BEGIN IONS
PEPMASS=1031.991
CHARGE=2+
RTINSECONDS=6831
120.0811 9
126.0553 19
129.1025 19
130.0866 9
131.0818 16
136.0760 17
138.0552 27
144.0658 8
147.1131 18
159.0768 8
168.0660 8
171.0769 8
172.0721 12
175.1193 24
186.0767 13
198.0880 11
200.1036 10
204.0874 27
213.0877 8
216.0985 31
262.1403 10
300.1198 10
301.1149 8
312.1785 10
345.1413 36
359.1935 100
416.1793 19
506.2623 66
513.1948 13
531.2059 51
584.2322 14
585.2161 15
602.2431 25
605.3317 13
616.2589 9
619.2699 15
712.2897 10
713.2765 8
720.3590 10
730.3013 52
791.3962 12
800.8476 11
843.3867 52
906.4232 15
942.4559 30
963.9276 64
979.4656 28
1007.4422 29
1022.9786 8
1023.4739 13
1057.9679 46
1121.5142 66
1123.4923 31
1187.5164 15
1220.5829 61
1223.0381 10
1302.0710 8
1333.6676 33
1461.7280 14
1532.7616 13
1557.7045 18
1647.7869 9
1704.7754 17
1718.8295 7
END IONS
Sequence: [Carbamidomethyl]-TGEADAQIVSQDADVFPDK
How sure: 75%
Fragment assignments: 359.1935 = y3+ | 1121.5142 = y10+ | 506.2623 = y4+ | 1220.5829 = y11+ | 843.3867 = b8+ | 730.3013 = b7+ | 531.2059 = b5+ | 345.1413 = b3+ | 1333.6676 = y12+ | 216.0985 = b2+ | 942.4559 = b9+ | 602.2431 = b6+ | 416.1793 = b4+ | 129.1025 = y1-H2O+ | 1557.7045 = b15+ | 147.1131 = y1+ | 1704.7754 = b16+ | 131.0818 = a1+ | 906.4232 = y8+ | 584.2322 = b6-H2O+ | 1461.7280 = y13+ | 1023.4739 = prec-NH3++ | 605.3317 = y5+ | 513.1948 = b5-H2O+ | 1532.7616 = y14+ | 791.3962 = y7+ | 198.0880 = b2-H2O+ | 262.1403 = y2+ | 712.2897 = b7-H2O+ | 720.3590 = y6+ | 200.1036 = int. AQ | 1647.7869 = y15+ | 120.0811 = immonium F | 130.0866 = y1-NH3+ | 713.2765 = b7-NH3+ | 213.0877 = int. PD | 159.0768 = b1+ | 1022.9786 = prec-H2O++ | 1718.8295 = y16+

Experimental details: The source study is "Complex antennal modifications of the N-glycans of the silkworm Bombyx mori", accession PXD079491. Species sampled: Bombyx mori. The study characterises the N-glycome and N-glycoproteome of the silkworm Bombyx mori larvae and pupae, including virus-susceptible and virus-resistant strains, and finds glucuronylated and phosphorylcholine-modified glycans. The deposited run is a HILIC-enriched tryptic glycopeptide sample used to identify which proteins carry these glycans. Sample conditions: extract: HILIC glycopeptide enrichment, trypsin in-solution digest. Digestion was done with trypsin. For these measurements the instrument was Q Exactive HF and fragmentation was done by HCD.